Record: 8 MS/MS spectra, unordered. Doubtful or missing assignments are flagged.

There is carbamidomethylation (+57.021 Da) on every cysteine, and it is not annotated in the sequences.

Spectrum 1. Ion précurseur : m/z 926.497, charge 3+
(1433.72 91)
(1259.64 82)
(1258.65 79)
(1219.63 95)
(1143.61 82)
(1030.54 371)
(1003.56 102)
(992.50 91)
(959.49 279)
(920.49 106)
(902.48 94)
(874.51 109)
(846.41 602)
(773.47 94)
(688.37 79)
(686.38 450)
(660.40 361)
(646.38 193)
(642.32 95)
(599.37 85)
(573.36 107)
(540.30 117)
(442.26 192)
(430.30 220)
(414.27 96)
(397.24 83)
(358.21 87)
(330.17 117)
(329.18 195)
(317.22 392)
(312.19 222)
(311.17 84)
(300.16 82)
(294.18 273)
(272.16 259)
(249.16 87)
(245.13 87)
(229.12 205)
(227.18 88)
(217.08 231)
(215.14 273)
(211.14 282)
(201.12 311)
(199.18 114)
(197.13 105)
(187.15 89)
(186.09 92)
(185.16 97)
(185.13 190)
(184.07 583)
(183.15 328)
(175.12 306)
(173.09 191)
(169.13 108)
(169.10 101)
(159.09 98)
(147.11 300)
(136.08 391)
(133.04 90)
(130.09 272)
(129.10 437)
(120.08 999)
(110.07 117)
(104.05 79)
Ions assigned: 147.11 -> y1, 317.22 -> y3, 430.30 -> y4, 573.36 -> y5, 660.40 -> y6, 773.47 -> y7, 874.51 -> y8, 1003.56 -> y9, 1219.63 -> y11, 1433.72 -> y13, 185.13 -> b2, 272.16 -> b3, 329.18 -> b4, 442.26 -> b5, 920.49 -> b9, 129.10 -> y1-H2O, 130.09 -> y1-NH3, 311.17 -> b4-H2O, 902.48 -> b9-H2O, 414.27 -> a5, 294.18 -> int(PIT-H2O), 312.19 -> int(PIT), 330.17 -> int(TLD), 540.30 -> int(PITLD), 104.05 -> imm. M, 120.08 -> imm. F
Sequence: LASGLLFSMPITLDVSEETISE(+14.02)LGLK (probable, 90%)

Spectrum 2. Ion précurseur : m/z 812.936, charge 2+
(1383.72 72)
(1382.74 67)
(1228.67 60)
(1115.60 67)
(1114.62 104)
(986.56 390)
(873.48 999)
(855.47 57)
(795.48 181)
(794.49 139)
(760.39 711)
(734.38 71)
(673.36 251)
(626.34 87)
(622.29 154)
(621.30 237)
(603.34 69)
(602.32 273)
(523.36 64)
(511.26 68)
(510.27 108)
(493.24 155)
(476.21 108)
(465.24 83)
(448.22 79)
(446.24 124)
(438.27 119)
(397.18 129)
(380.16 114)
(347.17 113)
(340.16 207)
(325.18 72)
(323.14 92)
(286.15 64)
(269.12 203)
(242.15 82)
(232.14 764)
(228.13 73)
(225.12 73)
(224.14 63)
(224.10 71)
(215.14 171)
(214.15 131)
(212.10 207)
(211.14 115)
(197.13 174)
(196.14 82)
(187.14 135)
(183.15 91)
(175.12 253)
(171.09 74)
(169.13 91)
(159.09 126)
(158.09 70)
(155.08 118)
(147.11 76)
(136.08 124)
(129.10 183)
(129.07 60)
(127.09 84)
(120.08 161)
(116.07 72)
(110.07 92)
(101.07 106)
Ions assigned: 175.12 -> y1, 232.14 -> y2, 347.17 -> y3, 446.24 -> y4, 602.32 -> y6, 673.36 -> y7, 760.39 -> y8, 873.48 -> y9, 986.56 -> y10, 1114.62 -> y11, 1228.67 -> y12, 1382.74 -> y14, 242.15 -> b2, 510.27 -> b5, 158.09 -> y1-NH3, 855.47 -> y9-H2O, 224.14 -> b2-H2O, 225.12 -> b2-NH3, 493.24 -> b5-NH3, 621.30 -> b6-NH3, 101.07 -> a1, 214.15 -> a2, 127.09 -> int(GP-CO), 129.07 -> int(AG), 155.08 -> int(GP), 212.10 -> int(PN), 228.13 -> int(AGV), 269.12 -> int(GPN), 340.16 -> int(PNQ), 397.18 -> int(GPNQ)
Sequence: QLGPNQILSAGVVDGR selected as M+1 (possible, 45%) or QLGPNQ(+0.98)ILSAGVVDGR (unlikely, 30%) or QLGPN(+0.98)QILSAGVVDGR (unlikely, 10%)

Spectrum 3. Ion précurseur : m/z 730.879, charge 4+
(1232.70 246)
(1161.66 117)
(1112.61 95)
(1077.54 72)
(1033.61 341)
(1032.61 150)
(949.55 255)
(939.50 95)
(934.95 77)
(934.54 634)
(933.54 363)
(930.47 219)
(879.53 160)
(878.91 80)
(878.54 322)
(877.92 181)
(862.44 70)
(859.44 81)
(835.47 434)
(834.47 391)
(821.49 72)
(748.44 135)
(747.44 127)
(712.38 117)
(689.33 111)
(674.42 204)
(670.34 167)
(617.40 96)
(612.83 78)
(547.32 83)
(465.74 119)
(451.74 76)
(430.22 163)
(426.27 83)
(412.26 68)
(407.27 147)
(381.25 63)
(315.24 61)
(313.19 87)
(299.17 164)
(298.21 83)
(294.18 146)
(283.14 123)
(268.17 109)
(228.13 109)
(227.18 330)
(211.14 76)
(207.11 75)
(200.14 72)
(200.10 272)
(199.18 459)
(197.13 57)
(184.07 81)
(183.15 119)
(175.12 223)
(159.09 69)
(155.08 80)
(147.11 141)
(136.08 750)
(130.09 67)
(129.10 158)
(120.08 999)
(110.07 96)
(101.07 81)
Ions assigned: 175.12 -> y1, 612.83 -> y9²⁺, 670.34 -> y10²⁺, 877.92 -> y13²⁺, 712.38 -> b7, 939.50 -> b9, 298.21 -> int(LAI), 299.17 -> int(AIN), 412.26 -> int(LAIN), 110.07 -> imm. H, 120.08 -> imm. F, 136.08 -> imm. Y, 159.09 -> imm. W
Sequence: YGHLGLAINLINWDDRFNLYNIER selected as M+1 (probable, 85%)

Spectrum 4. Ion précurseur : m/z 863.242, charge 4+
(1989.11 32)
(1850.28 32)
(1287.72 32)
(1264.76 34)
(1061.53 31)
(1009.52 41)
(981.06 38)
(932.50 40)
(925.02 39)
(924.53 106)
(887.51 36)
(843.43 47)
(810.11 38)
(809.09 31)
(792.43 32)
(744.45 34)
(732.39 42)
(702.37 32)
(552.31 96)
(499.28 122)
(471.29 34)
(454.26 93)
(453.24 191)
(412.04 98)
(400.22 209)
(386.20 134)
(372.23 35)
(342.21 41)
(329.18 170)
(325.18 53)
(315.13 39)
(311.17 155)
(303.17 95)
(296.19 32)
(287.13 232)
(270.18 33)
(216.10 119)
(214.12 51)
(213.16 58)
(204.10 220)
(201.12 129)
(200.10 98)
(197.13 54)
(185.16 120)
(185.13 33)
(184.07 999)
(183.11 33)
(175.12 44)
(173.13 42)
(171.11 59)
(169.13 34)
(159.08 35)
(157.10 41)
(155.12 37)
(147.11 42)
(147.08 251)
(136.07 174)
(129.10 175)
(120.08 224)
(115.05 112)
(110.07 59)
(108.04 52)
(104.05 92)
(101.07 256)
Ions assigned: 147.08 -> y2, 204.10 -> y3, 303.17 -> y4, 201.12 -> b2, 329.18 -> b3, 400.22 -> b4, 499.28 -> b5, 183.11 -> b2-H2O, 311.17 -> b3-H2O, 843.43 -> b9-H2O, 173.13 -> a2, 372.23 -> a4, 471.29 -> a5, 214.12 -> int(VGG), 216.10 -> int(GTG), 270.18 -> int(LVG), 287.13 -> int(SQA), 386.20 -> int(SQAV), 101.07 -> imm. Q, 104.05 -> imm. M, 110.07 -> imm. H, 120.08 -> imm. F, 136.07 -> imm. Y
Sequence: ISQAVGTGFLIMGAVGYLVKLIHIPLN(+0.98)QVLVGGA (unlikely, 35%) or ISQAVGTGFLIMGAVGYLVKLIHIPLNQVLVGGA selected as M+1 (unlikely, 15%) or ISQAVGTGFLIMGAVGYLVKLIHIPLNQ(+0.98)VLVGGA (unlikely, 10%)

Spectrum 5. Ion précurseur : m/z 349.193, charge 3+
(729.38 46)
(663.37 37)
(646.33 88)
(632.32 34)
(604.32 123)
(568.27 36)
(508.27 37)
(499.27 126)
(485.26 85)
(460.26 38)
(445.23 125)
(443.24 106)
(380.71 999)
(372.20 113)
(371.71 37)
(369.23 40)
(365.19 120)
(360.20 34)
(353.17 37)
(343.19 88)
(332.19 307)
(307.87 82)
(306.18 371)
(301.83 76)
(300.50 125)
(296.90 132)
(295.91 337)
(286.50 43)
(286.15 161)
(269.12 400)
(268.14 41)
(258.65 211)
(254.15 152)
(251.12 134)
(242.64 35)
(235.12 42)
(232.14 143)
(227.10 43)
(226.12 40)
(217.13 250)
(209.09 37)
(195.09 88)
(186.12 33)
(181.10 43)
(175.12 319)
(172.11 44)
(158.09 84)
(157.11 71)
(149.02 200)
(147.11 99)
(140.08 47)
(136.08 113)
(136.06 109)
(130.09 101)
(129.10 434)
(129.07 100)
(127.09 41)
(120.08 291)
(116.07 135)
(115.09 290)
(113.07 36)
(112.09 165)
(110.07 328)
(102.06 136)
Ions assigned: 175.12 -> y1, 232.14 -> y2, 258.65 -> y5²⁺, 663.37 -> y6, 332.19 -> y6²⁺, 380.71 -> y7²⁺, 254.15 -> y7³⁺, 306.18 -> y8³⁺, 286.15 -> b2, 157.11 -> y1-H2O, 158.09 -> y1-NH3, 372.20 -> y7-NH3²⁺, 268.14 -> b2-H2O, 269.12 -> b2-NH3, 365.19 -> b3-H2O, 102.06 -> a1, 343.19 -> precursor-H2O³⁺, 112.09 -> imm. R-NH3, 120.08 -> imm. F
Sequence: ERPFGGR(+14.02)GR (probable, 85%)

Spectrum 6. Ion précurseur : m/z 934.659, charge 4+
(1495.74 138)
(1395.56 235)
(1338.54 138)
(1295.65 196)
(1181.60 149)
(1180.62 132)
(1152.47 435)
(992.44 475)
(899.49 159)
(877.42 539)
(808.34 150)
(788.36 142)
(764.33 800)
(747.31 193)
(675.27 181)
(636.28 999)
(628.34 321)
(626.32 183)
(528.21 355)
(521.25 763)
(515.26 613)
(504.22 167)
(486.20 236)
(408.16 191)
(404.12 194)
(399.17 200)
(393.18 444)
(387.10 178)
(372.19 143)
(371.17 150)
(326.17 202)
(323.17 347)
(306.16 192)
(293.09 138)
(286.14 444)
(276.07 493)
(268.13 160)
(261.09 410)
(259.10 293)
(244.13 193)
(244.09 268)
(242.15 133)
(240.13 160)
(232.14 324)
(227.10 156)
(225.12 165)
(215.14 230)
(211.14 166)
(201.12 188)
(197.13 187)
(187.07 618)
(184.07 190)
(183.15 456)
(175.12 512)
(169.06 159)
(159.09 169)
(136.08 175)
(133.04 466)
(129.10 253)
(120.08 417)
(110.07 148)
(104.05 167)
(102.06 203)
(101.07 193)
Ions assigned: 175.12 -> y1, 306.16 -> y2, 521.25 -> y4, 636.28 -> y5, 764.33 -> y6, 877.42 -> y7, 992.44 -> y8, 1152.47 -> y9, 1338.54 -> y11, 1395.56 -> y12, 187.07 -> b2, 286.14 -> b3, 504.22 -> y4-NH3, 747.31 -> y6-NH3, 169.06 -> b2-H2O, 268.13 -> b3-H2O, 399.17 -> b4-H2O, 528.21 -> b5-H2O, 788.36 -> b7-H2O, 102.06 -> a1, 183.15 -> int(PL-CO), 211.14 -> int(PL), 242.15 -> int(LQ), 244.09 -> int(DQ), 261.09 -> int(ME), 276.07 -> int(DC), 326.17 -> int(PLD), 371.17 -> int(CPI), 404.12 -> int(CDQ), 408.16 -> int(MEF), 486.20 -> int(PLDC), 101.07 -> imm. Q, 104.05 -> imm. M, 110.07 -> imm. H, 120.08 -> imm. F, 133.04 -> imm. C(cam)
Sequence: EGVMEFLLANHPLDCPICDQGGECDLQDQSMR selected as M+1 (likely, 80%) or EGVMEFLLAN(+0.98)HPLDCPICDQGGECDLQDQSMR (unlikely, 5%)

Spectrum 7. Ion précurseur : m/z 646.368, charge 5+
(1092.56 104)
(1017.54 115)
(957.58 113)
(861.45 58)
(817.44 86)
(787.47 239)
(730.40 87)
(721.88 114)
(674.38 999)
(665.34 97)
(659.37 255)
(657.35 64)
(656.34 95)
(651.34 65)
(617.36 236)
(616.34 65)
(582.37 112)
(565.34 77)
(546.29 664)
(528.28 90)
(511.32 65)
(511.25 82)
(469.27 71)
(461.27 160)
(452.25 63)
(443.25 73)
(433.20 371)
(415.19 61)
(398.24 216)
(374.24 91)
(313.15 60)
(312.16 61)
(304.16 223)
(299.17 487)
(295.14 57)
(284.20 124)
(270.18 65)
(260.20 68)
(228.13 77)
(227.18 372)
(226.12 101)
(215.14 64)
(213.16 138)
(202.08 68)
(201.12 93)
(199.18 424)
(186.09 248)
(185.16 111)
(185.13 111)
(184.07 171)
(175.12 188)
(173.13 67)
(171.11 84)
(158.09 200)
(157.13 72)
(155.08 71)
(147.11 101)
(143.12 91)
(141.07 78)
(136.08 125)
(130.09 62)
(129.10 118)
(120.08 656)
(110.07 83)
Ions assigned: 147.11 -> y1, 260.20 -> y2, 374.24 -> y3, 461.27 -> y4, 617.36 -> y6, 674.38 -> y7, 787.47 -> y8, 957.58 -> y10, 186.09 -> b2, 299.17 -> b3, 398.24 -> b4, 511.32 -> b5, 582.37 -> b6, 129.10 -> y1-H2O, 130.09 -> y1-NH3, 657.35 -> y7-NH3, 565.34 -> b6-NH3, 158.09 -> a2, 143.12 -> int(LG-CO), 155.08 -> int(PG), 157.13 -> int(AI-CO), 171.11 -> int(LG), 173.13 -> int(SL-CO), 184.07 -> int(SN-H2O), 185.13 -> int(AI), 185.16 -> int(IV-CO), 199.18 -> int(LL-CO), 201.12 -> int(SL), 202.08 -> int(SN), 213.16 -> int(IV), 226.12 -> int(PGA), 227.18 -> int(LL), 228.13 -> int(NI), 270.18 -> int(LGV), 284.20 -> int(AIV), 313.15 -> int(PGAS), 110.07 -> imm. H, 120.08 -> imm. F
Sequence: NAIVIAFPGASLGVPHPETSVLVGLLGGVSNIK selected as M+1 (probable, 90%)

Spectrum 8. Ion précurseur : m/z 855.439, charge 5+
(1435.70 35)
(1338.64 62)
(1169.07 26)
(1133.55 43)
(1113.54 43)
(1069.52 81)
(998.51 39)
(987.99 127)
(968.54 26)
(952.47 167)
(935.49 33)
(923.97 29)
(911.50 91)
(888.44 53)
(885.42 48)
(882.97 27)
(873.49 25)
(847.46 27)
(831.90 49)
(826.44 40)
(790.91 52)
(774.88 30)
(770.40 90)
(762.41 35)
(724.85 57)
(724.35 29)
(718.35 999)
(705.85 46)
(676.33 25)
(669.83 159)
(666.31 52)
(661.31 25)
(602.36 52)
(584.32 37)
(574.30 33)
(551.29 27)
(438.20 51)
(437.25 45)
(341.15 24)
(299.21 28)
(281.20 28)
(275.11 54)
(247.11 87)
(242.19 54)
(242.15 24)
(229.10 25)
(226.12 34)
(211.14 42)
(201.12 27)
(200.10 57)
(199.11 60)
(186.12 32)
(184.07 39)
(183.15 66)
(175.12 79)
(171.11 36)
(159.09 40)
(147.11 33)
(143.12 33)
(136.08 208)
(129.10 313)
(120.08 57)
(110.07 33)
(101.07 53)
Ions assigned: 175.12 -> y1, 602.36 -> y6, 873.49 -> y8, 437.25 -> y8²⁺, 774.88 -> y13²⁺, 831.90 -> y14²⁺, 888.44 -> y15²⁺, 923.97 -> y16²⁺, 952.47 -> y17²⁺, 987.99 -> y18²⁺, 1069.52 -> y19²⁺, 1133.55 -> y20²⁺, 1169.07 -> y21²⁺, 242.19 -> b2, 762.41 -> b14²⁺, 826.44 -> b15²⁺, 911.50 -> b17²⁺, 200.10 -> int(AGA), 242.15 -> int(GIA), 101.07 -> imm. Q, 110.07 -> imm. H, 136.08 -> imm. Y, 159.09 -> imm. W
Sequence: LKPISTKPSHDGYVQLGIAQYAGALNSTWWDRDLSIGGR selected as M+2 (probable, 85%)

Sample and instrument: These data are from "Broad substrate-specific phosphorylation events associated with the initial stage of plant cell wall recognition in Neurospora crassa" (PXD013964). The sample material stems from Neurospora crassa. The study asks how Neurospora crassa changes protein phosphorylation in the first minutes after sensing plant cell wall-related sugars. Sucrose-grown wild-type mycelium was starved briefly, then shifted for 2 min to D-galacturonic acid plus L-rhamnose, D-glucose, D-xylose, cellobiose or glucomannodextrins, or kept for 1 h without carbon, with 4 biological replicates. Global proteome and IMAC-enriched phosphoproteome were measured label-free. The sample: strain: FGSC 2489; genotype: wild type; medium: Vogel's salts, pre-grown on 2% sucrose; treatment: glucomannodextrins; dose: 2 mM; time: 2 minute. Protein cleavage by trypsin. MS instrument: Q Exactive.